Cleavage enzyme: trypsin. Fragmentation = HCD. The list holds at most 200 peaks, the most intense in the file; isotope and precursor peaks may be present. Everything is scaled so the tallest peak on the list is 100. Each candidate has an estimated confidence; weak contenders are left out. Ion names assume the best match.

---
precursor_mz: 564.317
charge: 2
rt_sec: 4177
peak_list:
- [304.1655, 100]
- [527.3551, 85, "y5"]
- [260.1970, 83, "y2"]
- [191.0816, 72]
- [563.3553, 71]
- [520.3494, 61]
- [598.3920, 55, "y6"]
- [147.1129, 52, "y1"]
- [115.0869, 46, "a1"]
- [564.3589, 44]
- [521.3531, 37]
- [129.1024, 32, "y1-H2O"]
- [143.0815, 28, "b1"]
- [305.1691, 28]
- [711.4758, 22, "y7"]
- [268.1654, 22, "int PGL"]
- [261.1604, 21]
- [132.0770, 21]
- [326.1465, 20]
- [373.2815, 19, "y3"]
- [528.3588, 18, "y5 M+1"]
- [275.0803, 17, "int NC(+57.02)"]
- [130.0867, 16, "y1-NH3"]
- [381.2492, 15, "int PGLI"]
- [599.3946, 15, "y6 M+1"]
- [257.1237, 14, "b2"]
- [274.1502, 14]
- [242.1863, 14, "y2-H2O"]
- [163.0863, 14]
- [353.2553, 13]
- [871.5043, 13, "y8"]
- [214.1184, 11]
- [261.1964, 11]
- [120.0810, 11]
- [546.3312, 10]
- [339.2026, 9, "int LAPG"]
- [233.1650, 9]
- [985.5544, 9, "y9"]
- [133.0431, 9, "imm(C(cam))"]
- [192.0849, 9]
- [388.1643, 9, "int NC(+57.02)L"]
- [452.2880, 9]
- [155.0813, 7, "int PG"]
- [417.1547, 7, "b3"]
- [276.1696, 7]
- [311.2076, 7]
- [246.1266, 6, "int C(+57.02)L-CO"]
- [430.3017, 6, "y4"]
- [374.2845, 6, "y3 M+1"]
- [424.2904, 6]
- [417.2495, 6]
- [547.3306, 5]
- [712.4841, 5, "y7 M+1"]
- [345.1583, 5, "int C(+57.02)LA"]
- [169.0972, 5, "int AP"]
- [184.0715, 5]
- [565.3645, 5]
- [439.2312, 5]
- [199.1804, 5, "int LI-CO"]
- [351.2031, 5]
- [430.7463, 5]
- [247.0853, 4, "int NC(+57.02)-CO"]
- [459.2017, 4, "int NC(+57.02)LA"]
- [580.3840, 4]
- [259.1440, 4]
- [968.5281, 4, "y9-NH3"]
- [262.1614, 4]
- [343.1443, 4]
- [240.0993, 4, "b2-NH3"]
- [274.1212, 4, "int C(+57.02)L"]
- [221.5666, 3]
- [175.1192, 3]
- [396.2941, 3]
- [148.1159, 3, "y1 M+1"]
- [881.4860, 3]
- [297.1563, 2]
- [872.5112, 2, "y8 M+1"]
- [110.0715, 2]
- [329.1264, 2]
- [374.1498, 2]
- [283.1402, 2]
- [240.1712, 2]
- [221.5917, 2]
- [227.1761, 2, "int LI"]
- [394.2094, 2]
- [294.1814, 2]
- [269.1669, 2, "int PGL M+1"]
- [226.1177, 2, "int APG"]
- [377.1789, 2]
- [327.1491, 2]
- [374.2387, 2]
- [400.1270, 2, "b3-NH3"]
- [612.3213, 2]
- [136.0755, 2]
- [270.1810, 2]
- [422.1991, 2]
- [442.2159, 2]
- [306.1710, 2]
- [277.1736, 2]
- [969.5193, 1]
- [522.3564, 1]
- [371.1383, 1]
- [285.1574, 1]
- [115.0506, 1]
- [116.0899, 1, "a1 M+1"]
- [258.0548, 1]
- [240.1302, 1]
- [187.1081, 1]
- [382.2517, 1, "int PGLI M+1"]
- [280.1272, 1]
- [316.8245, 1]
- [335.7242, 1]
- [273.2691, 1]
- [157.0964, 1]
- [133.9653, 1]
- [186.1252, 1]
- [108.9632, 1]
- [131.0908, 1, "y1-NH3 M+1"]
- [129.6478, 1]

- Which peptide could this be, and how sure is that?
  {"(+43.01)-VNC(+57.02)LAPGLIK": "near certain, 99%"}

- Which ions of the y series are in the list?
  y1, y2, y3, y4, y5, y6, y7, y8 and y9.

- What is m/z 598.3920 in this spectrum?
  m/z 598.3920: y6, the last 6 residues (APGLIK), charge 1+.

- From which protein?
  Putative dehydrogenase/reductase SDR family member 4-like 1 (DHRS4L1, P0CG22), residues 210 to 219; the same sequence is also encoded elsewhere (other genes: 1).